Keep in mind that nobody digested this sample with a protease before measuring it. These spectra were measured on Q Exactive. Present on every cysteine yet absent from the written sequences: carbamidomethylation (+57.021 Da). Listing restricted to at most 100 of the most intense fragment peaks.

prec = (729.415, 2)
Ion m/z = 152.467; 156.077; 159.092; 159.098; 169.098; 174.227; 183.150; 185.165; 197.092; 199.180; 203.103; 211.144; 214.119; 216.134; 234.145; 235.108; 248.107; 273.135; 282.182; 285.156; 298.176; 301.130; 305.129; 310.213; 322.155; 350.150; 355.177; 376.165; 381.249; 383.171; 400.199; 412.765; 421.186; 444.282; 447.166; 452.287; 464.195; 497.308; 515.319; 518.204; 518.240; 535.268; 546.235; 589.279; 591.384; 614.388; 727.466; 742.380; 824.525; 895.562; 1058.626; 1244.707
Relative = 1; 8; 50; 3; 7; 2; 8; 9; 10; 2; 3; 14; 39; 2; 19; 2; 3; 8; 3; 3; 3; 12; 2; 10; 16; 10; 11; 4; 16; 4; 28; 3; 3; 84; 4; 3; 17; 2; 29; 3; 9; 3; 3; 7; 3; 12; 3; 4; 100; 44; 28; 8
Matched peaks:
234.145 → y2 +SK
444.282 → y4 +PI
515.319 → y5 +A
614.388 → y6 +V
727.466 → y7 +L
824.525 → y8 +P
412.765 → y8 2+
895.562 → y9 +A
1058.626 → y10 +Y
1244.707 → y11 +W
214.119 → b2 +VN
400.199 → b3 +W
216.134 → y2-H2O
497.308 → y5-H2O
197.092 → b2-NH3
383.171 → b3-NH3
546.235 → b4-NH3
169.098 → internal AP
183.150 → internal PL-CO
211.144 → internal PL
235.108 → internal YA
273.135 → internal NW-CO
282.182 → internal APL
298.176 → internal PIS
301.130 → internal NW
310.213 → internal PLV
322.155 → internal WY-CO
350.150 → internal WY
381.249 → internal APLV
421.186 → internal WYA
464.195 → internal NWY
518.240 → internal WYAP
591.384 → internal PLVAPI
159.092 → immonium W
Proposed peptides:
1) VNWYAPLVAPISK (99%)
Modified residues: none | Formula: C71H108N16O17 | Share of listed intensity explained: 89% | Cleavages seen: 9 of 12 | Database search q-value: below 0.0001 | Protein's organism: Mus musculus | Observed mass: 1456.815 Da